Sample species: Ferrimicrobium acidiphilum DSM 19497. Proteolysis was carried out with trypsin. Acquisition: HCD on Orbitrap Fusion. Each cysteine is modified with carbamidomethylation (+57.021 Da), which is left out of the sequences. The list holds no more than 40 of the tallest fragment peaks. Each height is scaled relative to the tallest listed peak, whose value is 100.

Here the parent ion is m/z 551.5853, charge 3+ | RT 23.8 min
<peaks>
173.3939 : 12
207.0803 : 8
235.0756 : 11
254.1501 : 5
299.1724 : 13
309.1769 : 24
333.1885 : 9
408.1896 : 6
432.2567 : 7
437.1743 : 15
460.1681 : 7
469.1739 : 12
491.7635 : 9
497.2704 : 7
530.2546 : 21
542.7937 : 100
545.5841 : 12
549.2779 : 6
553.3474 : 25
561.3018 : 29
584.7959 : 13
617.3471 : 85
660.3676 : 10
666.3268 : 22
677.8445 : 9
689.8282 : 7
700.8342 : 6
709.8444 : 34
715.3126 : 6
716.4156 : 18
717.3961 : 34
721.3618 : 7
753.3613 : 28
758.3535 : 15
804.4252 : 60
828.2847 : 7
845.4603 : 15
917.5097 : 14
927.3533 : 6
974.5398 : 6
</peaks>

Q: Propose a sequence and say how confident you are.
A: M[Oxidation]SSYADHEVPVM[Oxidation]VR
P(correct): 99%

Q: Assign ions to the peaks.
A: a2 (207.0803) | b2 (235.0756) | y5++ (309.1769) | b8-H2O++ (460.1681) | b8++ (469.1739) | y8++ (491.7635) | prec-CH4SO+++ (530.2546) | prec-H2O+++ (545.5841) | y9++ (549.2779) | y5-CH4SO (553.3474) | y10++ (584.7959) | y5 (617.3471) | y11++ (666.3268) | y12-CH4SO++ (677.8445) | y12-H2O++ (700.8342) | y12++ (709.8444) | y6 (716.4156) | y13-CH4SO++ (721.3618) | y13++ (753.3613) | y7 (845.4603)
Likely interfering peptide: QGISGVEVSAR, 2+, precursor 551.80. Ions: b3 (299.1724) | y3 (333.1885) | y4 (432.2567) | y5 (561.3018) | y6 (660.3676) | y7 (717.3961) | y8 (804.4252) | y9 (917.5097)